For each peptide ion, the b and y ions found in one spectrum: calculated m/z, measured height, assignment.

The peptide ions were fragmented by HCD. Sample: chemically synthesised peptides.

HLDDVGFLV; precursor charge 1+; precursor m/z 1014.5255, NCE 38
251.150 : 100 (b2)
366.177 : 24 (b3)
481.204 : 76 (b4)
580.273 : 9 (b5)
637.294 : 14 (b6)
784.362 : 6 (b7)

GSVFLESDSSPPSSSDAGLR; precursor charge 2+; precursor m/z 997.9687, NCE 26
175.119 : 3 (y1)
244.129 : 5 (b3)
288.203 : 1 (y2)
345.224 : 3 (y3)
391.198 : 8 (b4)
416.262 : 6 (y4)
493.749 : 3 (y10++)
504.282 : 5 (b5)
531.289 : 3 (y5)
618.321 : 4 (y6)
633.324 : 6 (b6)
705.353 : 4 (y7)
720.356 : 3 (b7)
746.332 : 1 (y15++)
792.385 : 3 (y8)
802.874 : 2 (y16++)
835.383 : 5 (b8)
876.408 : 2 (y17++)
889.437 : 8 (y9)
922.415 : 4 (b9)
969.458 : 2 (y19++)
986.490 : 100 (y10)
1009.447 : 6 (b10)
1073.522 : 18 (y11)
1160.554 : 17 (y12)
1275.581 : 13 (y13)
1362.613 : 25 (y14)
1377.617 : 1 (b14)
1491.656 : 17 (y15)
1604.740 : 6 (y16)
1751.808 : 1 (y17)

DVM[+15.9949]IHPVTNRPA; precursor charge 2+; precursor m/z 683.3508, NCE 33
187.108 : 14 (y2)
215.103 : 10 (b2)
343.209 : 1 (y3)
355.171 : 1 (b6++)
362.138 : 40 (b3)
377.714 : 5 (y7++)
446.243 : 18 (y8++)
457.252 : 2 (y4)
475.222 : 5 (b4)
502.785 : 1 (y9++)
558.299 : 8 (y5)
576.303 : 6 (y10++)
590.301 : 2 (b10++)
612.281 : 8 (b5)
625.837 : 2 (y11++)
638.827 : 1 (b11++)
657.368 : 4 (y6)
709.334 : 1 (b6)
754.421 : 100 (y7)
808.402 : 1 (b7)
891.480 : 21 (y8)
1004.564 : 5 (y9)
1023.493 : 1 (b9)
1151.599 : 1 (y10)

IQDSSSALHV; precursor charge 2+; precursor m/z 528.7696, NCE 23
118.086 : 2 (y1)
242.150 : 49 (b2)
255.145 : 6 (y2)
357.177 : 7 (b3)
472.228 : 24 (y9++)
526.298 : 5 (y5)
613.330 : 6 (y6)
700.362 : 15 (y7)
815.389 : 100 (y8)
943.448 : 10 (y9)

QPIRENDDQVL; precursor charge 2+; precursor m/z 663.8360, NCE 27
132.102 : 29 (y1)
231.170 : 59 (y2)
484.725 : 37 (b8++)
548.755 : 57 (b9++)
589.283 : 100 (y5)
598.289 : 37 (b10++)
853.416 : 16 (b7)
968.443 : 51 (b8)
1096.502 : 72 (b9)

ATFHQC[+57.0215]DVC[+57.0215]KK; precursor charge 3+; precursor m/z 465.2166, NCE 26
147.113 : 5 (y1)
173.092 : 15 (b2)
218.123 : 1 (y3++)
267.657 : 9 (y4++)
275.208 : 3 (y2)
405.186 : 2 (y6++)
430.671 : 3 (b7++)
435.238 : 12 (y3)
457.219 : 1 (b4)
469.215 : 5 (y7++)
534.307 : 8 (y4)
537.745 : 49 (y8++)
585.278 : 1 (b5)
611.279 : 100 (y9++)
649.334 : 6 (y5)
661.803 : 51 (y10++)
809.364 : 7 (y6)
860.336 : 7 (b7)
937.423 : 13 (y7)
959.404 : 1 (b8)
1074.482 : 1 (y8)

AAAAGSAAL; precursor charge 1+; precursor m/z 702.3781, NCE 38
132.102 : 7 (y1)
143.081 : 61 (b2)
203.139 : 20 (y2)
214.119 : 100 (b3)
285.156 : 28 (b4)
342.177 : 8 (b5)
429.209 : 21 (b6)
500.246 : 8 (b7)

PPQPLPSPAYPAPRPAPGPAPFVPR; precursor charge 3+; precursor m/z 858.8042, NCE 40
175.119 : 76 (y1)
186.124 : 11 (y3++)
195.113 : 23 (b2)
272.172 : 35 (y2)
323.171 : 68 (b3)
420.224 : 18 (b4)
533.308 : 22 (b5)
763.933 : 53 (y15++)
845.465 : 26 (y16++)
929.510 : 33 (y18++)
937.525 : 24 (y9)
973.026 : 25 (y19++)
1021.552 : 100 (y20++)
1078.094 : 15 (y21++)
1105.615 : 41 (y11)
1126.621 : 78 (y22++)
1190.650 : 14 (y23++)